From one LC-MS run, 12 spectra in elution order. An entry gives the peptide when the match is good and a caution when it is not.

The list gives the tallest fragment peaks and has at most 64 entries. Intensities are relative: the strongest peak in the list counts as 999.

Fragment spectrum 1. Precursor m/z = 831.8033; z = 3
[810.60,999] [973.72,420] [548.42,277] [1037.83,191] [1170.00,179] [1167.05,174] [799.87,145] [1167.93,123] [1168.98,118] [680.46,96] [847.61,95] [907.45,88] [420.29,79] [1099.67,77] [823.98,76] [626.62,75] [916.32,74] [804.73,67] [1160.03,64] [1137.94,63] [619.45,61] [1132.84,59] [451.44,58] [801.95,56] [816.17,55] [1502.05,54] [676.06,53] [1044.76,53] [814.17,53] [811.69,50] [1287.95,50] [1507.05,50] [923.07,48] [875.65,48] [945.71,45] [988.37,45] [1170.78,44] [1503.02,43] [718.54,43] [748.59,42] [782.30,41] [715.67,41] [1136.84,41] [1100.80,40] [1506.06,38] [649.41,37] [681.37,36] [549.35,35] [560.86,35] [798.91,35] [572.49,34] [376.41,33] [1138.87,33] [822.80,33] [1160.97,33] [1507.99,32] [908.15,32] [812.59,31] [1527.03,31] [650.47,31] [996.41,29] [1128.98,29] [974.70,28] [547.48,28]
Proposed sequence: [TMTpro]-N[Deamidated]GGDVVPQYYK[TMTpro]DPK[TMTpro]
Match probability: 0.98
From protein: Zinc fingers and homeoboxes protein 2 (ZHX2, Q9Y6X8); Order not fixed by the main ion series: G2-D4, P7-D12
Peak assignments: 973.72 = b12++; 548.42 = y2; 1037.83 = y13++; 847.61 = b6; 907.45 = b11-H2O++ or b11-NH3++; 420.29 = b1; 823.98 = y8++; 451.44 = y1; 923.07 = y10++; 748.59 = b5; 649.41 = b4; 549.35 = y2 M+1

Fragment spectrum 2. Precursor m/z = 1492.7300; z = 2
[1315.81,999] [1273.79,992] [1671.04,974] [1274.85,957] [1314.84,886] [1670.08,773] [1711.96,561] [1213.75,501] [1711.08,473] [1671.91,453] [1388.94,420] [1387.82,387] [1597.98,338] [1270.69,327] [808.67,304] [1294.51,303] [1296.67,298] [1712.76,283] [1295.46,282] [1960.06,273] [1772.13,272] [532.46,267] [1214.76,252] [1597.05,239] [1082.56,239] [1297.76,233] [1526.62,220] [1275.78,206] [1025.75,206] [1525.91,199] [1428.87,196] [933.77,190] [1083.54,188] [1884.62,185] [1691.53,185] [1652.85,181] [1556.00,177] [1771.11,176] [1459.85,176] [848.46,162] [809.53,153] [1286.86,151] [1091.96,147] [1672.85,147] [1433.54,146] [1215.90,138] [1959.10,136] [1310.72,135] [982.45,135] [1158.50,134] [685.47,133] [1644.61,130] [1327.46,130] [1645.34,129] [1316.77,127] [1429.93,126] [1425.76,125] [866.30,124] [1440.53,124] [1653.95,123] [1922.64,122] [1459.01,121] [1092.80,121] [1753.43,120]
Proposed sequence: [TMTpro]-GAVFEGC[Carbamidomethyl]GMTPNANPSQIYNIDPAR selected as M+1
Match probability: 0.95
From protein: Serine--tRNA ligase, mitochondrial (SARS2, Q9NP81); Order not fixed by the main ion series: G1-V3, F4-E5, G6-C7, P11-N12, P15-I18, N20-R25
Peak assignments: 1273.79 = y11; 1671.04 = y15 M+1; 1274.85 = y11 M+1; 1314.84 = b10; 1670.08 = y15; 1711.96 = b14 M+1; 1213.75 = b9; 1711.08 = b14; 1388.94 = y12 M+1; 1387.82 = y12; 808.67 = b5; 1296.67 = b10-H2O; 532.46 = b3; 1214.76 = b9 M+1; 1597.05 = b13; 1082.56 = b8; 1297.76 = b10-H2O M+1; 1025.75 = b7; 1525.91 = b12; 1083.54 = b8 M+1; 1556.00 = y14-NH3; 1771.11 = y16; 848.46 = y7; 809.53 = b5 M+1; 1286.86 = a10; 1959.10 = y18; 685.47 = y6; 1459.01 = y13

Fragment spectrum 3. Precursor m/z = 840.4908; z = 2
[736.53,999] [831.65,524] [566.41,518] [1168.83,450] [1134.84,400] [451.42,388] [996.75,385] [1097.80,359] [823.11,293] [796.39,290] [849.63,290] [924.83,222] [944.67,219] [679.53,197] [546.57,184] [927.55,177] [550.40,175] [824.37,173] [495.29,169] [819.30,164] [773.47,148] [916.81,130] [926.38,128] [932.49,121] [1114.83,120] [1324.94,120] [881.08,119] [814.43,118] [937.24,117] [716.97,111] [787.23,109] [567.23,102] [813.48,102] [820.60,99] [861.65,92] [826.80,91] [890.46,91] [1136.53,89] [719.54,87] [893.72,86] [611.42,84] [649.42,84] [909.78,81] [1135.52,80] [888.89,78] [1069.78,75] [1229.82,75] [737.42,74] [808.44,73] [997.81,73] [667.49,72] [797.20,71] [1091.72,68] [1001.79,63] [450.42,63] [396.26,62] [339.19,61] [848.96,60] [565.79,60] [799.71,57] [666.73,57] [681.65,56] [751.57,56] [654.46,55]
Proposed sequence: QNIGVATFIGLDK[TMTpro]
Match probability: 0.99
From protein: Structural maintenance of chromosomes protein 4 (SMC4, Q9NTJ3); Order not fixed by the main ion series: Q1-I3, G4-V5
Peak assignments: 736.53 = y4; 566.41 = y2; 1168.83 = y8; 451.42 = y1; 996.75 = y6; 1097.80 = y7; 849.63 = y5; 944.67 = b9; 679.53 = y3; 927.55 = b9-NH3; 495.29 = b5-NH3; 1114.83 = b11; 1324.94 = y10; 567.23 = y2 M+1; 813.48 = b8-H2O; 719.54 = y4-NH3 or y11++; 1229.82 = b12; 737.42 = y4 M+1; 997.81 = y6 M+1; 667.49 = b7-NH3; 1001.79 = b10; 396.26 = b4-NH3; 339.19 = b3-NH3

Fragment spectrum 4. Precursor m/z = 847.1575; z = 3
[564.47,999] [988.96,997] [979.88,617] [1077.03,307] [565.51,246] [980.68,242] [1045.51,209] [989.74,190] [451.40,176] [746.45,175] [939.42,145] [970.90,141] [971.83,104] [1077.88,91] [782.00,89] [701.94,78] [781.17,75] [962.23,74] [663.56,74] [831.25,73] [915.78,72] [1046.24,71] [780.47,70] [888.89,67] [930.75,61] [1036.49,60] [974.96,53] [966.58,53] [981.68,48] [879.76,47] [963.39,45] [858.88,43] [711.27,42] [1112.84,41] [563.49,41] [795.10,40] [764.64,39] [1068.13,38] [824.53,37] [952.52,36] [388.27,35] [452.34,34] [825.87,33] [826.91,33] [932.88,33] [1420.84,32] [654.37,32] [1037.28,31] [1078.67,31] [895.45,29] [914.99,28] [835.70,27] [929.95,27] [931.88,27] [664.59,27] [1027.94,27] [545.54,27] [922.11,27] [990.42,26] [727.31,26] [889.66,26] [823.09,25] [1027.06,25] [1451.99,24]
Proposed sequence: STQAPLIIRPDSGNPLDTVLK[TMTpro]
Match probability: 0.99
From protein: Nicotinamide phosphoribosyltransferase (NAMPT, P43490); Order not fixed by the main ion series: S1-A4, P5-I8, P10-L16
Peak assignments: 564.47 = y2; 988.96 = b19++; 979.88 = b19-H2O++; 1077.03 = y17++; 565.51 = y2 M+1; 1045.51 = b20++; 451.40 = y1; 939.42 = b18++; 663.56 = y3; 831.25 = b16++; 780.47 = y12++; 764.64 = y4; 824.53 = b8; 388.27 = b4; 452.34 = y1 M+1; 664.59 = y3 M+1

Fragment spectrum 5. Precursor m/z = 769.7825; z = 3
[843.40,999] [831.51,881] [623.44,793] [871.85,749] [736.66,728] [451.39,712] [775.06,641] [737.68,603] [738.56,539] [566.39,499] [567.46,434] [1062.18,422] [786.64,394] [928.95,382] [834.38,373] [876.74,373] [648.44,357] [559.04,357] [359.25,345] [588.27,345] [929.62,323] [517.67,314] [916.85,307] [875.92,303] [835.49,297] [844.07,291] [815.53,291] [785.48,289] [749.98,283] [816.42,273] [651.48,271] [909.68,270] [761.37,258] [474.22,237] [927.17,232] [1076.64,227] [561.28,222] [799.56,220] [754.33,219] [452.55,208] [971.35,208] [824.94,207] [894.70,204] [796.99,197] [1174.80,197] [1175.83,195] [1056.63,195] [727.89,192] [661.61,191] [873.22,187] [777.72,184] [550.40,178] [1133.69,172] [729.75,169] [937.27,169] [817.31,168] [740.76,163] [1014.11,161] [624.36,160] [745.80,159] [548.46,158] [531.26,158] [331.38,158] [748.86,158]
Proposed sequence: K[TMTpro]NEGLTWPELVIGDK[TMTpro]
Match probability: 0.85
Also possible: [TMTpro]-KNEGLTWPELVIGDK[TMTpro] (0.10)
From protein: NudC domain-containing protein 1 (NUDCD1, Q96RS6); Order not fixed by the main ion series: K1-W7, P8-V11
Peak assignments, assuming the first: 843.40 = b12++; 623.44 = y3; 871.85 = b13++; 736.66 = y4 or b10++; 451.39 = y1; 566.39 = y2; 786.64 = b11++; 928.95 = b14++; 648.44 = a3; 588.27 = y8++; 452.55 = y1 M+1; 1174.80 = y8; 777.72 = b11-H2O++; 1133.69 = b7; 624.36 = y3 M+1

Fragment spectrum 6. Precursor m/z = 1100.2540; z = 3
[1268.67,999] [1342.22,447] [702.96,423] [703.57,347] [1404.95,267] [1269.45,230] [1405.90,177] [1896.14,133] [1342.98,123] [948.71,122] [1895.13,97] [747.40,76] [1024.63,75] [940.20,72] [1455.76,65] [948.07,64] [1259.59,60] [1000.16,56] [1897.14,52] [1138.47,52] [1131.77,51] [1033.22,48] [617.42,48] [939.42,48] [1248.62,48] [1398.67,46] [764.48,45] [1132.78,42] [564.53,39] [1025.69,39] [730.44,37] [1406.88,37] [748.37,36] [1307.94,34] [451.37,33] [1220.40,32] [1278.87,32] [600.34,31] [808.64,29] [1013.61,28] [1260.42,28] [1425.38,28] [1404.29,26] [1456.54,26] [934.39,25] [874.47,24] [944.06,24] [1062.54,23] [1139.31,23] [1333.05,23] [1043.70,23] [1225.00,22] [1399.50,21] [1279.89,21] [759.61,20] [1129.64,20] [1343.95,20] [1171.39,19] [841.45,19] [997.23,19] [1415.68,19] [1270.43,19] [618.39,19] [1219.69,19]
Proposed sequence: NFQNIFPPSATLHLSNIPPSVSEEDLK[TMTpro]
Match probability: 0.99
From protein: Polypyrimidine tract-binding protein 1 (PTBP1, P26599); Order not fixed by the main ion series: N1-N4, P7-N16, P19-V21, S22-E23, E24-D25
Peak assignments: 1268.67 = y21++; 1342.22 = y22++; 702.96 = y10++; 1404.95 = y10; 1405.90 = y10 M+1; 1896.14 = b17 M+1; 1895.13 = b17; 747.40 = b6-NH3; 1024.63 = y6; 948.07 = b17++; 1138.47 = b21++; 617.42 = b5; 1398.67 = y23++; 764.48 = b6; 564.53 = y2; 1025.69 = y6 M+1; 748.37 = b6-NH3 M+1; 1307.94 = y9; 451.37 = y1; 600.34 = b5-NH3; 808.64 = y4; 759.61 = y11++; 618.39 = b5 M+1

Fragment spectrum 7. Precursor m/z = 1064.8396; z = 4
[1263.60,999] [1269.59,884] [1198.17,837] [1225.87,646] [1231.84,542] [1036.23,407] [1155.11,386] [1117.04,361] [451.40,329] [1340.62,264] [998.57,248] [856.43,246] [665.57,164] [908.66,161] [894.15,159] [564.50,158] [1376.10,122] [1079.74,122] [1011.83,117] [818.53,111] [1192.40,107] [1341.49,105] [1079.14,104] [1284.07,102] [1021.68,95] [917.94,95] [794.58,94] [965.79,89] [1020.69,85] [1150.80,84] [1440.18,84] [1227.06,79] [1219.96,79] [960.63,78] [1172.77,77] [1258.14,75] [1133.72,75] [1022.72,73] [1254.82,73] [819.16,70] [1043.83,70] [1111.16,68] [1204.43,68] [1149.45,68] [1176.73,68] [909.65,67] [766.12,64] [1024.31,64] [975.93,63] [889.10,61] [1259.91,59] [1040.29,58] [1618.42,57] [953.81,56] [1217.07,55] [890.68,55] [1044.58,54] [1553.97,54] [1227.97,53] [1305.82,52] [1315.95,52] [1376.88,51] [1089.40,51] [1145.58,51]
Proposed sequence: [TMTpro]-QHNIFLDQM[Oxidation]TIDEDK[TMTpro]LIAQNLELNETIK[TMTpro] selected as M+1
Match probability: 0.65
Also possible: [TMTpro]-QHN[Deamidated]IFLDQM[Oxidation]TIDEDK[TMTpro]LIAQNLELNETIK[TMTpro] (0.10); [TMTpro]-QHNIFLDQ[Deamidated]M[Oxidation]TIDEDK[TMTpro]LIAQNLELNETIK[TMTpro] (0.05); [TMTpro]-Q[Deamidated]HNIFLDQM[Oxidation]TIDEDK[TMTpro]LIAQNLELNETIK[TMTpro] (0.05)
From protein: Kinesin-like protein KIF11 (KIF11, P52732)
Peak assignments, assuming the first: 1036.23 = b21+++; 1155.11 = b24+++; 1117.04 = b23+++; 451.40 = y1; 1340.62 = b17++; 998.57 = b20+++; 856.43 = b16+++; 665.57 = y3; 908.66 = y5; 894.15 = b17+++; 564.50 = y2; 1376.10 = b18++; 818.53 = b15+++; 1079.14 = b22+++; 1284.07 = b16++; 1021.68 = y6; 917.94 = b18+++; 794.58 = y4; 1150.80 = y7; 1440.18 = b19++; 1172.77 = b7; 1133.72 = y7-NH3; 1022.72 = y6 M+1; 909.65 = y5 M+1; 889.10 = b12++; 890.68 = y5-H2O

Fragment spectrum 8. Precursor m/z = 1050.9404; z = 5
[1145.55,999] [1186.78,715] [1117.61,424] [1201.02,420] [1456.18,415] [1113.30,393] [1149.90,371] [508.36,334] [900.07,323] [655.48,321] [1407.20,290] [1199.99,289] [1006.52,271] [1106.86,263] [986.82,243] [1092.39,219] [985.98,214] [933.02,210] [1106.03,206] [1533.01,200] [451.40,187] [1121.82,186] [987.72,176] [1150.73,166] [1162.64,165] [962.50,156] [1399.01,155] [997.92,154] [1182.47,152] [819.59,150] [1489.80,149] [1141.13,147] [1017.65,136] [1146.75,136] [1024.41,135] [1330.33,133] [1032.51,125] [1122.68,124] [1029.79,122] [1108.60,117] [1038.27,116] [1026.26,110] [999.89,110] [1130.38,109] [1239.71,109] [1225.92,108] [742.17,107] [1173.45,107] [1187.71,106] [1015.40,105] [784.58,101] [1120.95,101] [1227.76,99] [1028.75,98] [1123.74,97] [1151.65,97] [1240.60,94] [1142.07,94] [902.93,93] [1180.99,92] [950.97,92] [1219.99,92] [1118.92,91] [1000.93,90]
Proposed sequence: [TMTpro]-LQEESDLELAK[TMTpro]ETFGVNNAVYGIDAMNPSSRDDFTEFGK[TMTpro] selected as M+1
Match probability: 0.85
From protein: Eukaryotic translation initiation factor 3 subunit J (EIF3J, O75822); Order not fixed by the main ion series: L1-D6, L7-K11, E12-F14, G15-V16, N17-V20, Y21-G22, I23-R31
Peak assignments: 1117.61 = y17++; 1456.18 = b34+++; 508.36 = y2; 655.48 = y3; 1199.99 = b16++; 1006.52 = b6; 933.02 = b11++; 451.40 = y1; 1121.82 = b14++; 1399.01 = b20++; 1330.33 = b31+++; 1032.51 = y6; 784.58 = y4; 1227.76 = y19++

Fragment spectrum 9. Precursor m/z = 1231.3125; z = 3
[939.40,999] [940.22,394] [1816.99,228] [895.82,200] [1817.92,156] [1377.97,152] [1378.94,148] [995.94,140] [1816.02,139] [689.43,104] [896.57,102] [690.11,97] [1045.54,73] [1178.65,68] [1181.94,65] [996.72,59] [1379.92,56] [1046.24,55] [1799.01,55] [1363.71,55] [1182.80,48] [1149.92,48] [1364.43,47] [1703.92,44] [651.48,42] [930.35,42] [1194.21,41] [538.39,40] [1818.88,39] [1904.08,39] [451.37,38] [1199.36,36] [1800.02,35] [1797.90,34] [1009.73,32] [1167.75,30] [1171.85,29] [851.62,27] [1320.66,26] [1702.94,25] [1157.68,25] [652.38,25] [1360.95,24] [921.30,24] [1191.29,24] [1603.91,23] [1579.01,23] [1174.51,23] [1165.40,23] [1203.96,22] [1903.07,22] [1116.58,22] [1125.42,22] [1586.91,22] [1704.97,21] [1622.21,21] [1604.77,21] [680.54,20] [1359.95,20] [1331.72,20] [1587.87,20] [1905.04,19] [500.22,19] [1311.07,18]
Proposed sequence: YSLNTDSSVSYIDSAVISPDTVPLGTGTSILSK[TMTpro]
Match probability: 0.90
From protein: Cell division cycle protein 27 homolog (CDC27, P30260); Order not fixed by the main ion series: Y1-I12, D13-A15, P19-V22, P23-L24, G25-T26, G27-T28, S29-I30
Peak assignments: 939.40 = y16++; 895.82 = y15++; 1377.97 = y11; 1378.94 = y11 M+1; 995.94 = y17++; 1816.02 = b17; 689.43 = y11++; 1045.54 = y18++; 1181.94 = y21++; 651.48 = y3; 538.39 = y2; 451.37 = y1; 1797.90 = b17-H2O; 1009.73 = y7; 1167.75 = y9; 851.62 = y5; 1702.94 = b16; 1360.95 = y11-NH3; 1603.91 = b15; 1903.07 = b18; 1604.77 = b15 M+1; 1359.95 = y11-H2O

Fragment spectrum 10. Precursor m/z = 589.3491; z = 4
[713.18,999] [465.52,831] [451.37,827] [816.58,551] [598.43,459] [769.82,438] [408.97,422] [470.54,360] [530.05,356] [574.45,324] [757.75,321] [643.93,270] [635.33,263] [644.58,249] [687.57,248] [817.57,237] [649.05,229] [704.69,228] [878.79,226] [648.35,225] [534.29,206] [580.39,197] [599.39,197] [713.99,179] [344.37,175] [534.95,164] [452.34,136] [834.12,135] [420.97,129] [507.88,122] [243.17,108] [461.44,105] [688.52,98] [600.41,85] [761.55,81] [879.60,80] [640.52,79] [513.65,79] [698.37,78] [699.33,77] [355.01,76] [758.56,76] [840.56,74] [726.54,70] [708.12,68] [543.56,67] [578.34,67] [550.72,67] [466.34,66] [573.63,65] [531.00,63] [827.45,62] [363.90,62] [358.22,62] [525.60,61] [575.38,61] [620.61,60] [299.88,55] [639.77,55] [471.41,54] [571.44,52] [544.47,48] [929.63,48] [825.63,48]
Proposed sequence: [TMTpro]-GVLLEIEDLQVNQFK[TMTpro] selected as M+1
Match probability: 0.99
From protein: Ras GTPase-activating-like protein IQGAP1 (IQGAP1, P46940); Order not fixed by the main ion series: G1-V2, D8-L9
Peak assignments: 713.18 = y9++; 465.52 = b6++; 451.37 = y1; 816.58 = b5; 598.43 = y2; 769.82 = y10++; 408.97 = b5++; 470.54 = y5++; 530.05 = b7++; 574.45 = b3; 757.75 = b11++; 643.93 = b9++; 687.57 = b4; 817.57 = b5 M+1; 878.79 = b13++; 648.35 = y8++; 534.29 = y6++; 580.39 = y2-H2O; 599.39 = y2 M+1; 452.34 = y1 M+1; 834.12 = y11++; 420.97 = y4++; 461.44 = b2; 688.52 = b4 M+1; 840.56 = y4; 726.54 = y3; 708.12 = b10++; 578.34 = b8-H2O++; 363.90 = y3++; 575.38 = b3 M+1; 299.88 = y2++; 929.63 = b6

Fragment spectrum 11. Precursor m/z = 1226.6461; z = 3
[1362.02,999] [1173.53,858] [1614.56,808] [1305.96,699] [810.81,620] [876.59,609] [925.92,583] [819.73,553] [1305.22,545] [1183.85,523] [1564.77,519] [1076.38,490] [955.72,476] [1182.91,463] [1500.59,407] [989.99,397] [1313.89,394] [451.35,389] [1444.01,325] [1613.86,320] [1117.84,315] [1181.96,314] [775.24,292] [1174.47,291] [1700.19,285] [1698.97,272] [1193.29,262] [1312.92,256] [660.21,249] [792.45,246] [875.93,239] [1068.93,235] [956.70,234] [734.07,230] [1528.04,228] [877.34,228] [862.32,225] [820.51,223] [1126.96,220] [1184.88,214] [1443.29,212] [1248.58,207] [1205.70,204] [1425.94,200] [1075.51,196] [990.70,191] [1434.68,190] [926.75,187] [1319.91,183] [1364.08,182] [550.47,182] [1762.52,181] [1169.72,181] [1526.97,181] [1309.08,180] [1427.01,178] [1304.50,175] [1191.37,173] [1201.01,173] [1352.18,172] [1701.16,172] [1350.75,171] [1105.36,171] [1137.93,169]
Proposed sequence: [TMTpro]-LEQ[Deamidated]EFTEHFTAIVQGDTLEDIYNQVK[TMTpro] selected as M+1
Match probability: 0.75
Also possible: [TMTpro]-LEQEFTEHFTAIVQ[Deamidated]GDTLEDIYNQVK[TMTpro] selected as M+1 (0.15)
From protein: Disks large homolog 1 (DLG1, Q12959)
Peak assignments, assuming the first: 1362.02 = b21++; 876.59 = b12++; 925.92 = b13++; 1305.22 = b20++; 1183.85 = y7; 1076.38 = b16++; 955.72 = y5; 1182.91 = b7 or b18++; 1500.59 = b23++; 989.99 = b14++; 451.35 = y1; 1613.86 = b25++; 1117.84 = b17-H2O++; 1698.97 = y12; 1312.92 = y8 or y20++; 792.45 = y4; 875.93 = y20+++; 1068.93 = y6; 956.70 = y5 M+1; 734.07 = b9++; 1126.96 = b17++; 1184.88 = y7 M+1; 1443.29 = b22++; 1248.58 = y19++; 1425.94 = y9; 1319.91 = b8; 550.47 = y2; 1526.97 = y10; 1427.01 = y9 M+1

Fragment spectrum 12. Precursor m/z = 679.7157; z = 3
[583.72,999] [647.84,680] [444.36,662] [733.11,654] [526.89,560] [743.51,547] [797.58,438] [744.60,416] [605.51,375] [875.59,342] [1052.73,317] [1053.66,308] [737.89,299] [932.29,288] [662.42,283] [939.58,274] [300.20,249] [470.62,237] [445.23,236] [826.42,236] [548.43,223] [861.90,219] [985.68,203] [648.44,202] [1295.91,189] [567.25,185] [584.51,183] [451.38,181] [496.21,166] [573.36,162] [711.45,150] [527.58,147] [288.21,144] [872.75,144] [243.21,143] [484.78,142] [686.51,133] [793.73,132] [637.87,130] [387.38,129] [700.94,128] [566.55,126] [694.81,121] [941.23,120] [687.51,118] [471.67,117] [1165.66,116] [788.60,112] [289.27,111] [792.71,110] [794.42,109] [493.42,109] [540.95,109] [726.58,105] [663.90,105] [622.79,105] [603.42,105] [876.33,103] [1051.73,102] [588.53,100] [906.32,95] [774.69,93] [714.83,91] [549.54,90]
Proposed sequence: [TMTpro]-ELC[Trioxidation]QLLLEGLEGVLR
Match probability: 0.85
From protein: Gasdermin-D (GSDMD, P57764); Order not fixed by the main ion series: E1-Q4
Peak assignments: 583.72 = b7++; 647.84 = b8++; 444.36 = y4; 733.11 = b10++; 526.89 = b6++; 743.51 = y7; 797.58 = b11++; 875.59 = b13++; 1052.73 = b6; 932.29 = b14++; 939.58 = b5; 445.23 = y4 M+1; 826.42 = b4; 985.68 = y9; 573.36 = y5; 288.21 = y2; 686.51 = y6; 387.38 = y3; 1165.66 = b7; 788.60 = b11-H2O++; 493.42 = y9++

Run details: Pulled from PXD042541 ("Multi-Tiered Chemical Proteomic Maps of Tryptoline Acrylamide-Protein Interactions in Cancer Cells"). This sample is of Homo sapiens origin. The study maps protein targets of stereochemically defined, alkyne-tagged tryptoline acrylamide electrophiles (stereoprobes) in human cancer cells. It combines protein-directed and cysteine-directed activity-based protein profiling of compound-treated cells. Each run appears to combine several compound treatments in one multiplexed sample. Human cancer cells treated with alkynylated stereoprobes; labelled proteins enriched and analysed by multiplexed chemoproteomic LC-MS/MS on Orbitrap Fusion/Eclipse. Cleaved with trypsin. Tandem mass spectra were obtained by CID. Fragments were measured at unit resolution, so match them within 0.5 m/z.